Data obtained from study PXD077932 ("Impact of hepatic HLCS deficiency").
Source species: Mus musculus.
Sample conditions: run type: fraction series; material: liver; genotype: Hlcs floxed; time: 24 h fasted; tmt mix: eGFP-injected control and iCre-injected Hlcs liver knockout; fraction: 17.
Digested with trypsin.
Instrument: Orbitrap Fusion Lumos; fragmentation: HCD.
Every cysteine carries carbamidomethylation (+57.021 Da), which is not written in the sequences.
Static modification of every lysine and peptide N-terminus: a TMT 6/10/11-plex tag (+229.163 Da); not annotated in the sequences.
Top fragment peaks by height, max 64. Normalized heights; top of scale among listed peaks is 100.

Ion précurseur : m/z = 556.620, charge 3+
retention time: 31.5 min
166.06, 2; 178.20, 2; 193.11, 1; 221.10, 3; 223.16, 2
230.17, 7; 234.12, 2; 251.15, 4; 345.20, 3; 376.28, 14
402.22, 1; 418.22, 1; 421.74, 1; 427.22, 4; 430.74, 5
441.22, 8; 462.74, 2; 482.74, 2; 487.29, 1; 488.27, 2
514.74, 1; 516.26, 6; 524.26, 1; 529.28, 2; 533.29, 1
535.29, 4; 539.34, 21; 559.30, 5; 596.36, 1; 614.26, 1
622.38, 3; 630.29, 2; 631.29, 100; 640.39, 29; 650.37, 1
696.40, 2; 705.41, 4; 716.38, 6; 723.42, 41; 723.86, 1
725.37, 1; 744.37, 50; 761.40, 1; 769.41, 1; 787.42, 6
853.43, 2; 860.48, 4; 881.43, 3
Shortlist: {"DGNDLHM[+15.9949]TYK": "99%"}
Modified residues: oxidation on M7 | Formula: C66[13C]8H116N16[15N]2O23S | Explained intensity: 88% | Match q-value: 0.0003 | Taxon: Mus musculus
Assigned peaks:
- internal LH-CO, 223.16
- tag ion, 230.17
- internal LH, 251.15
- b1, 345.20
- y1, 376.28
- b2, 402.22
- y5-CH4SO^2+, 430.74
- b6^2+, 441.22
- y5^2+, 462.74
- a3, 488.27
- b7^2+, 514.74
- b3, 516.26
- precursor-CH4SO^3+, 535.29
- y2, 539.34
- b4-NH3, 614.26
- y3-H2O, 622.38
- b4, 631.29
- y3, 640.39
- a5, 716.38
- y4-CH4SO, 723.42
- b5, 744.37
- y4-H2O, 769.41
- y4, 787.42
- a6, 853.43
- y5-CH4SO, 860.48
- b6, 881.43